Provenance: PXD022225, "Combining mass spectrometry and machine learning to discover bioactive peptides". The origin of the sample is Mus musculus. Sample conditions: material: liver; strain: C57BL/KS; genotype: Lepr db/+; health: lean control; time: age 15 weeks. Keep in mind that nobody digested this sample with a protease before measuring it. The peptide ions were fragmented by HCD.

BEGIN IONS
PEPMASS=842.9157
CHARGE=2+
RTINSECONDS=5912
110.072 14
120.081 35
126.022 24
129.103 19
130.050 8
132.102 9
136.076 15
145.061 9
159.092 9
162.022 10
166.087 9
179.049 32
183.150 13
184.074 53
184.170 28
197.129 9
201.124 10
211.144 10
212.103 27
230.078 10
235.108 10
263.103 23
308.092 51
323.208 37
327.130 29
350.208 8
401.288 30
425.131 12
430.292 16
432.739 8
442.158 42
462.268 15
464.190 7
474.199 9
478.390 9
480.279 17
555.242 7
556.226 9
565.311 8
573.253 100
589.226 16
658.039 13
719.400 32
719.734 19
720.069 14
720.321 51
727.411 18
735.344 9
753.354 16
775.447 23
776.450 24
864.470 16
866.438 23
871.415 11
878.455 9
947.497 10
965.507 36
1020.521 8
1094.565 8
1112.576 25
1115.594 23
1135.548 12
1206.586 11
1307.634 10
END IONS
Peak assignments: imm(H) at 110.072 | imm(F) at 120.081 | y1 at 132.102 | int. PND at 327.130 | int. PNDD at 442.158 | b5-H2O at 464.190 | int. FPND at 474.199 | y5-H2O at 555.242 | y5-NH3 at 556.226 | y5 at 573.253 | y6 at 720.321 | b8-H2O at 735.344 | b8 at 753.354 | b9 at 866.438 | b10-H2O at 947.497 | b10 at 965.507 | b11-H2O at 1094.565 | b11 at 1112.576
Candidate sequences:
#1 TDHGATGILVFPNDDL, probability 90%
Calculated monoisotopic mass: 1683.8104 Da
Error: +3.8 ppm
From protein: Legumain (Lgmn, O89017)
Protein positions: 148-163
Organism: Mus musculus
Residues the ladder does not order: T1-I8, P12-D15